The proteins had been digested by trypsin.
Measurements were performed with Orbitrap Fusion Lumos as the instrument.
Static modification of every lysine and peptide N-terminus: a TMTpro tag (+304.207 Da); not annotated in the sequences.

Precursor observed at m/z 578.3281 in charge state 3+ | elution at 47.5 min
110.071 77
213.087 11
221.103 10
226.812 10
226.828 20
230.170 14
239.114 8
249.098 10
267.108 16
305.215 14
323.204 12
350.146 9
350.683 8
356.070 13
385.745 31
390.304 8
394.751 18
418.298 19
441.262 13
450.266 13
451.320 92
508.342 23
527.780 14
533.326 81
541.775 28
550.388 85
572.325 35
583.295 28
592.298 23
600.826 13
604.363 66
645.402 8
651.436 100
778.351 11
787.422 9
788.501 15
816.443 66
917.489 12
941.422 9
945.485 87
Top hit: IDAPDEHTVK [99%]
Modifications: only the fixed ones | Chemical formula: C64[13C]14H127N15[15N]4O24 | Share of listed intensity explained: 85% | Backbone bonds with an ion: 8 of 9 | Precursor neutral mass: 1731.962 Da | Order not fixed by the main ion series: P4-D5
What each peak is: 451.320 -> y1 +K, 550.388 -> y2 +V, 651.436 -> y3 +T, 788.501 -> y4 +H, 394.751 -> y4^2+, 600.826 -> y8^2+, 418.298 -> b1 +I, 533.326 -> b2 +D, 604.363 -> b3 +A, 816.443 -> b5 +PD, 945.485 -> b6 +E, 541.775 -> b7^2+ +H, 592.298 -> b8^2+ +T, 385.745 -> y4-18^2+, 450.266 -> y5-18^2+, 583.295 -> b8-18^2+, 390.304 -> a1, 917.489 -> a6, 572.325 -> precursor-18^3+, 213.087 -> internal PD, 221.103 -> internal HT-18, 239.114 -> internal HT, 249.098 -> internal EH-18, 267.108 -> internal EH, 110.071 -> H immonium, 305.215 -> tag ion